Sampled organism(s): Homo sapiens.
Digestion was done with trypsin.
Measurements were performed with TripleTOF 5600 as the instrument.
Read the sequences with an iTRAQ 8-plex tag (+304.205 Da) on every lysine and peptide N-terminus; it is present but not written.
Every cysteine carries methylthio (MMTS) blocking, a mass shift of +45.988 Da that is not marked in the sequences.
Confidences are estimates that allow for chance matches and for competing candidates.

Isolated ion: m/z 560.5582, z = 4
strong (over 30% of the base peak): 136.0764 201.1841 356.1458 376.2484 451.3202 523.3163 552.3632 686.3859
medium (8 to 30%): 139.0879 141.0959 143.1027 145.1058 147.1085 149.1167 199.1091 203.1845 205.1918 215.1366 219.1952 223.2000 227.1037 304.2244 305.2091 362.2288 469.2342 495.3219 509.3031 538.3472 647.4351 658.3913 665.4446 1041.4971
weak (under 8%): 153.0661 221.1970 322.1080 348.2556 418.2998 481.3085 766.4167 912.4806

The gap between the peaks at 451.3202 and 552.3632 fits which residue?
With a residue mass of 101.0477, threonine (T) matches the gap of 101.0430.

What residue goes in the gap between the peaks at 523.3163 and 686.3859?
The interval measures 163.0696 and matches tyrosine (Y), residue mass 163.0633.

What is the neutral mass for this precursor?
It is 2238.204 Da, since (m/z − 1.00728) × 4 gives that value.

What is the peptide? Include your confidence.
AFYPEEISSM[Oxidation]VLTK
Chance of being right: 99%

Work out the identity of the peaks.
376.2484: b1, 523.3163: b2, 136.0764: imm. Y, 552.3632: y2, 451.3202: y1, 686.3859: b3, 356.1458: int. PEE, 227.1037: int. PE, 495.3219: a2, 658.3913: a3, 665.4446: y3, 305.2091: intact tag, 199.1091: int. PE-CO, 215.1366: int. LT, 647.4351: y3-H2O, 322.1080: int. SSM[Oxidation], 348.2556: a1, 912.4806: b5